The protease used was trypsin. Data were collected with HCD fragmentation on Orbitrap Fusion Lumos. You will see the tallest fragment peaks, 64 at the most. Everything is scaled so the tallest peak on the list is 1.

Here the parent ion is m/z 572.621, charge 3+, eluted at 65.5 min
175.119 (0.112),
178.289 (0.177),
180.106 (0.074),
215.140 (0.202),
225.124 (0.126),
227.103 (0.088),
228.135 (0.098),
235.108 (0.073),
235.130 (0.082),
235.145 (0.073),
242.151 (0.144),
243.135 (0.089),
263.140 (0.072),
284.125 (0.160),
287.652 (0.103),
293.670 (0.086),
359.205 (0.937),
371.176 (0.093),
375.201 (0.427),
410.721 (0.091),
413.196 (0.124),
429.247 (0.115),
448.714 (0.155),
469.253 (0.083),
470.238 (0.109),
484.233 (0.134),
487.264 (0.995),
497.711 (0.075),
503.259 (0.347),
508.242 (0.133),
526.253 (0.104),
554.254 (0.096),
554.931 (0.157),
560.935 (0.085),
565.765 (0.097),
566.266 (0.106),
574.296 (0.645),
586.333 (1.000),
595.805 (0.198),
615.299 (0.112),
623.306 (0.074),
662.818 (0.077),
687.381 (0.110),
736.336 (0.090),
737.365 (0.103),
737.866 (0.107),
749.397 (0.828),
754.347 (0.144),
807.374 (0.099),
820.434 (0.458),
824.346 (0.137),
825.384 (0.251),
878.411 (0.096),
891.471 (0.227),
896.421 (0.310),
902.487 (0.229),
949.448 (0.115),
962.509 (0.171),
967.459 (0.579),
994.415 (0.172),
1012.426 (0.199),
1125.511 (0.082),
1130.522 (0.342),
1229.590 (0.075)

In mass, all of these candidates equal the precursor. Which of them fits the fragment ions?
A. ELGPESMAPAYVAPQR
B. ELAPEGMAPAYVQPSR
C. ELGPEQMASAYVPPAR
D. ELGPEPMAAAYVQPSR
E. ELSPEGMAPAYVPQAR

D; ELGPEPMAAAYVQPSR. b and y ions matched to peaks: 5 for A, 16 for B, 5 for C, 23 for D and 3 for E.

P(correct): 0.99
Fragment ions: 175.119: y(1); 180.106: y(3)^2; 215.140: a(2); 225.124: b(2)-H2O; 227.103: PE internal; 228.135: VQ internal; 235.108: AY internal; 235.130: y(4)-H2O^2; 235.145: YV-CO internal; 243.135: b(2); 263.140: YV internal; 284.125: GPE internal; 293.670: y(5)^2; 359.205: y(3); 371.176: PMAA internal; 375.201: y(6)^2; 410.721: y(7)^2; 469.253: y(4)-H2O; 470.238: y(4)-NH3; 487.264: y(4); 508.242: b(5)-H2O; 526.253: b(5); 586.333: y(5); 595.805: y(11)^2; 623.306: b(6); 736.336: b(7)-H2O; 737.365: y(14)^2; 737.866: y(14)^2 isotope; 749.397: y(6); 754.347: b(7); 807.374: b(8)-H2O; 820.434: y(7); 825.384: b(8); 878.411: b(9)-H2O; 891.471: y(8); 896.421: b(9); 949.448: b(10)-H2O; 962.509: y(9); 967.459: b(10); 1130.522: b(11); 1229.590: b(12)